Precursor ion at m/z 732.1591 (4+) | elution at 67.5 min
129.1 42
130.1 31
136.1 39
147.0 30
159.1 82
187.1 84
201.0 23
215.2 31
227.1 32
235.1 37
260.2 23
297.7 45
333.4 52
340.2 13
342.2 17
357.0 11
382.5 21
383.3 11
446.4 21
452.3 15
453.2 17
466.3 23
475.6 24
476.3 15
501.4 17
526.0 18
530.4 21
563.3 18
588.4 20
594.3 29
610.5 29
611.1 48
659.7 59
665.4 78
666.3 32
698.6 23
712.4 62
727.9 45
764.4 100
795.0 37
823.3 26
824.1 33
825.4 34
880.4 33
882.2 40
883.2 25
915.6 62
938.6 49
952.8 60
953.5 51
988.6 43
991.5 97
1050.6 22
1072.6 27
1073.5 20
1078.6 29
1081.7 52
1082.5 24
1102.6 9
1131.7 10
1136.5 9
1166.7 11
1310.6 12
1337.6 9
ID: RIPVQAVWAGW[Oxidation]GHASENPKLPELLLK
Conf.: 70%
Runners-up: none
Fragment ions:
  129.1 a_1 or y_1-18
  136.1 b_2^2
  147.0 y_1
  159.1 immonium W
  187.1 y_3^2
  260.2 y_2
  297.7 b_5^2
  333.4 b_6^2
  357.0 y_6^2
  466.3 b_4
  475.6 b_8^2
  526.0 y_9^2
  530.4 y_14^3
  594.3 b_5
  665.4 b_6
  666.3 b_6 isotope
  712.4 y_6
  727.9 precursor-18^4
  764.4 b_7
  795.0 y_14^2
  823.3 y_15^2
  825.4 y_7
  938.6 b_17^2
  952.8 y_17^2
  988.6 y_18^2
  1050.6 y_9
  1072.6 y_19-18^2
  1078.6 b_10
  1081.7 y_19^2
  1166.7 y_21^2
  1337.6 b_12

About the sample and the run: Digestion of the proteins employed trypsin. The instrument in this experiment was Orbitrap Fusion; ions were fragmented by HCD. Low-resolution MS/MS; allow 0.5 m/z on fragment masses.